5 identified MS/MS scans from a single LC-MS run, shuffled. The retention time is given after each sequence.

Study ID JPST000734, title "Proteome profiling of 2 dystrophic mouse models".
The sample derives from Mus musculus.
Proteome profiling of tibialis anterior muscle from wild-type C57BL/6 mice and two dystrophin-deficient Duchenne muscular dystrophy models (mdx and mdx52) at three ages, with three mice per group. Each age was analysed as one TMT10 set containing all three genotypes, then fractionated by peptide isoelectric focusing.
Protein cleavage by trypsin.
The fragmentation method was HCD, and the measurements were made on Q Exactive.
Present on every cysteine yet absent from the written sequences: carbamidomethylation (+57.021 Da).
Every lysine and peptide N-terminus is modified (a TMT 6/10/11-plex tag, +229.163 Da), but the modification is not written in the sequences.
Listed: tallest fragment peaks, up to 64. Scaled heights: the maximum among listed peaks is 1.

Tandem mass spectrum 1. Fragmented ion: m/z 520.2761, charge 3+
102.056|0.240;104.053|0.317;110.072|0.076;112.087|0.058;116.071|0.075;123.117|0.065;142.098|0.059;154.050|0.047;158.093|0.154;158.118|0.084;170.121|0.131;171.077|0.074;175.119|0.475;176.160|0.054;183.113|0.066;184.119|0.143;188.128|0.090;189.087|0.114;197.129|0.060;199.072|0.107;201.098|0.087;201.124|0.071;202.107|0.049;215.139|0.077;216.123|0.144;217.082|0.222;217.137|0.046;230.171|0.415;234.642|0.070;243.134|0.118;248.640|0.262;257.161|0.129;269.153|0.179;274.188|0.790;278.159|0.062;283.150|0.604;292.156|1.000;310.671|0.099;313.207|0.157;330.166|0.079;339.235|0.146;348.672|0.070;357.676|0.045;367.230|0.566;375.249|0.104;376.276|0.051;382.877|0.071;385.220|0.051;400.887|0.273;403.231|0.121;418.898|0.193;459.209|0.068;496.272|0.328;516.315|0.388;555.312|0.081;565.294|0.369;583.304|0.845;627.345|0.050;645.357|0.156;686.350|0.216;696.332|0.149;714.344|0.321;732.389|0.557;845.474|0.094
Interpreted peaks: [(175.119, "y1"), (274.188, "y2"), (403.231, "y3"), (516.315, "y4"), (645.357, "y5"), (732.389, "y6"), (845.474, "y7"), (367.230, "b1"), (184.119, "b1^2"), (496.272, "b2"), (248.640, "b2^2"), (583.304, "b3"), (292.156, "b3^2"), (714.344, "b4"), (357.676, "b4^2"), (158.093, "y1-NH3"), (257.161, "y2-NH3"), (385.220, "y3-H2O"), (627.345, "y5-H2O"), (565.294, "b3-H2O"), (283.150, "b3-H2O^2"), (696.332, "b4-H2O"), (348.672, "b4-H2O^2"), (339.235, "a1"), (555.312, "a3"), (686.350, "a4"), (183.113, "internal IS-H2O"), (189.087, "internal ES-CO"), (199.072, "internal ES-H2O"), (201.124, "internal IS"), (215.139, "internal EL-CO"), (217.082, "internal ES"), (243.134, "internal EL"), (330.166, "internal ISE"), (459.209, "internal SELE"), (102.056, "imm E"), (104.053, "imm M"), (110.072, "imm H"), (112.087, "imm R-NH3"), (230.171, "intact tag")]
Match: HESMISELEVR
How sure: almost certain, 99%
RT: 36.5 min

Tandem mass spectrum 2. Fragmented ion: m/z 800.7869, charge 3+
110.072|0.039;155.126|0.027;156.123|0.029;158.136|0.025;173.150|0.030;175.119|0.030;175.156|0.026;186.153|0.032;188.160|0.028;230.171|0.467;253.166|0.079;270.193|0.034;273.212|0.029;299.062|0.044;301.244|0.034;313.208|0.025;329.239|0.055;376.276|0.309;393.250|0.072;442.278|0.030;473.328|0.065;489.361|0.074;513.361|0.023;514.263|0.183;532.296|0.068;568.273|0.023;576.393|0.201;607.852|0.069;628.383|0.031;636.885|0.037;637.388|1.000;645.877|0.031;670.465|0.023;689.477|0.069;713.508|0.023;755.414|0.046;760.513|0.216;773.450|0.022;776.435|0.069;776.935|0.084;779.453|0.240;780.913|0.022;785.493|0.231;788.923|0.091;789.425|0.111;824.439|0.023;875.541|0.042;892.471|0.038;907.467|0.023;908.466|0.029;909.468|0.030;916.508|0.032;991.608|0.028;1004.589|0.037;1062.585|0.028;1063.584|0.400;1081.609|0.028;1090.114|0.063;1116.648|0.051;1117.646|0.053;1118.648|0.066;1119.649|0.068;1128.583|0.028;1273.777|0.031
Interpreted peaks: [(376.276, "y1"), (489.361, "y2"), (576.393, "y3"), (689.477, "y4"), (760.513, "y5"), (875.541, "y6"), (1004.589, "y7"), (1273.777, "y9"), (637.388, "y9^2"), (776.435, "y11^2"), (628.383, "y9-H2O^2"), (670.465, "b2-CH4SO"), (785.493, "b3-CH4SO"), (1063.584, "b5-CH4SO"), (779.453, "parent-CH4SO^3"), (514.263, "internal DLRE"), (230.171, "intact tag"), (776.935, "y11^2 iso1")]
Match: M[+15.9949]KDYDLREDAISIK
How sure: almost certain, 99%
RT: 39.1 min

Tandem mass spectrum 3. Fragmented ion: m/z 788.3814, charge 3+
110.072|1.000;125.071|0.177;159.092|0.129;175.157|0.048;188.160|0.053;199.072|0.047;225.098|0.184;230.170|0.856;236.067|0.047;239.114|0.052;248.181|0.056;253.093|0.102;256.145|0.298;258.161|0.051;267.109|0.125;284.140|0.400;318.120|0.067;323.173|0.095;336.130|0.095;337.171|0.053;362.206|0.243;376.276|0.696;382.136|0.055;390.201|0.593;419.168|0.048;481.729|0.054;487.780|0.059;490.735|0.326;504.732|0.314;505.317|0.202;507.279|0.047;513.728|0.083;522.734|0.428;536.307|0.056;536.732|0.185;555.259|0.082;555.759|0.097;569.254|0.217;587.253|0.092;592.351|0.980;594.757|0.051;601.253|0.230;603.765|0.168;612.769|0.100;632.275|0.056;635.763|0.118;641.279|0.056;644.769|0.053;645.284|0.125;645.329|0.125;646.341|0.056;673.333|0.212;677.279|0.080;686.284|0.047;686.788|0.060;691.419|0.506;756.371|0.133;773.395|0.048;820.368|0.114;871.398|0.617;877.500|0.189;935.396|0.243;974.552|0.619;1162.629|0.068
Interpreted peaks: [(376.276, "y1"), (505.317, "y2"), (592.351, "y3"), (691.419, "y4"), (877.500, "y5"), (974.552, "y6"), (487.780, "y6^2"), (1162.629, "y8"), (646.341, "y9^2"), (390.201, "b1"), (673.333, "b3"), (820.368, "b4"), (935.396, "b5"), (536.732, "b6^2"), (601.253, "b7^2"), (644.769, "b8^2"), (756.371, "b4-CH4SO"), (871.398, "b5-CH4SO"), (635.763, "b8-H2O^2"), (686.284, "b9-H2O^2"), (362.206, "a1"), (225.098, "internal DH-CO"), (239.114, "internal HE-CO"), (253.093, "internal DH"), (256.145, "internal PW-CO"), (267.109, "internal HE"), (284.140, "internal PW"), (382.136, "internal DHE"), (110.072, "imm H"), (159.092, "imm W"), (230.170, "intact tag"), (686.788, "b9-H2O^2 iso1")]
Match: CPWM[+15.9949]DHESTPWVSEK
How sure: almost certain, 99%
RT: 40.7 min

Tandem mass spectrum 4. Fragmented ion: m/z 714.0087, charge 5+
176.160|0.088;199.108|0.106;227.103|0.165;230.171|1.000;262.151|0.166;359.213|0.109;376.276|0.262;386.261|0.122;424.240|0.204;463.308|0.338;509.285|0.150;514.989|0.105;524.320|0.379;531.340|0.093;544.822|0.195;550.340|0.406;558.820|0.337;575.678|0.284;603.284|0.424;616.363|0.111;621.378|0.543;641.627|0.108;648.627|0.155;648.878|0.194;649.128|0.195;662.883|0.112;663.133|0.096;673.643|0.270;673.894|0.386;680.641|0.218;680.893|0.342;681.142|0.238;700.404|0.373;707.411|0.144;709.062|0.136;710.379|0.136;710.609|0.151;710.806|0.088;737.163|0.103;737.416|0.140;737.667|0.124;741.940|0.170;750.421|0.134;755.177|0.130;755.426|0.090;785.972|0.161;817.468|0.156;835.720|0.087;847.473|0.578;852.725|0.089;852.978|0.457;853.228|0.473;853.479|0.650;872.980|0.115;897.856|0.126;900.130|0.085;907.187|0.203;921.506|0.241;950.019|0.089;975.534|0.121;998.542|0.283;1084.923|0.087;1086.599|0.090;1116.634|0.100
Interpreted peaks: [(376.276, "y1"), (463.308, "y2"), (550.340, "y3"), (621.378, "y4"), (750.421, "y5"), (847.473, "y6"), (424.240, "y6^2"), (975.534, "y8"), (872.980, "y13^2"), (921.506, "y14^2"), (950.019, "y15^2"), (998.542, "y16^2"), (817.468, "y18^3"), (359.213, "b1"), (603.284, "b3"), (509.285, "b5^2"), (1116.634, "b6"), (558.820, "b6^2"), (785.972, "b8^2"), (524.320, "b8^3"), (575.678, "b10^3"), (907.187, "b18^3"), (710.609, "parent-NH3^5"), (199.108, "internal PE-CO"), (227.103, "internal PE"), (230.171, "intact tag"), (710.806, "parent-NH3^5 iso1")]
Match: EEDKGVPKPGPPGKEEGAPEASSK
How sure: almost certain, 99%
RT: 29.3 min

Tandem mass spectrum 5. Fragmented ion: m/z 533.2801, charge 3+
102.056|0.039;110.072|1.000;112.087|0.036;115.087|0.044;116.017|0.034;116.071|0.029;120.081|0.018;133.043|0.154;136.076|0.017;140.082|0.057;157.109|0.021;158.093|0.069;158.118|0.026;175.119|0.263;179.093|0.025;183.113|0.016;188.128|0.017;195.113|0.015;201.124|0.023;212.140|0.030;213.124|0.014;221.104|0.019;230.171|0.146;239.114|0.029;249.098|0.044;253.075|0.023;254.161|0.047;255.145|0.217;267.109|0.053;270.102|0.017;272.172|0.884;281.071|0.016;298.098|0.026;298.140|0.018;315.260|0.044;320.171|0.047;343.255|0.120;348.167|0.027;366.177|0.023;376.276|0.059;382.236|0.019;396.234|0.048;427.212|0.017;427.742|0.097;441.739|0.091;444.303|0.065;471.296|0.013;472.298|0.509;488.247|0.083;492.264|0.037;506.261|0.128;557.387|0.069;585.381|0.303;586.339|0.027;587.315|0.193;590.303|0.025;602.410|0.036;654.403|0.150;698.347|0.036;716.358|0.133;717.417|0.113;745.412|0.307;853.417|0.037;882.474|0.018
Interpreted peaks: [(175.119, "y1"), (272.172, "y2"), (488.247, "y4"), (587.315, "y5"), (716.358, "y6"), (853.417, "y7"), (427.212, "y7^2"), (343.255, "b1"), (472.298, "b2"), (585.381, "b3"), (745.412, "b4"), (882.474, "b5"), (441.739, "b5^2"), (506.261, "b6^2"), (157.109, "y1-H2O"), (158.093, "y1-NH3"), (254.161, "y2-H2O"), (255.145, "y2-NH3"), (698.347, "y6-H2O"), (590.303, "b8-H2O^2"), (315.260, "a1"), (444.303, "a2"), (557.387, "a3"), (717.417, "a4"), (239.114, "internal HE-CO"), (249.098, "internal HE-H2O"), (267.109, "internal HE"), (270.102, "internal CH-CO"), (298.098, "internal CH"), (348.167, "internal HEV-H2O"), (366.177, "internal HEV"), (102.056, "imm E"), (110.072, "imm H"), (112.087, "imm R-NH3"), (133.043, "imm C(cam)"), (230.171, "intact tag")]
Match: LEICHEVSEPR
How sure: almost certain, 99%
RT: 31.7 min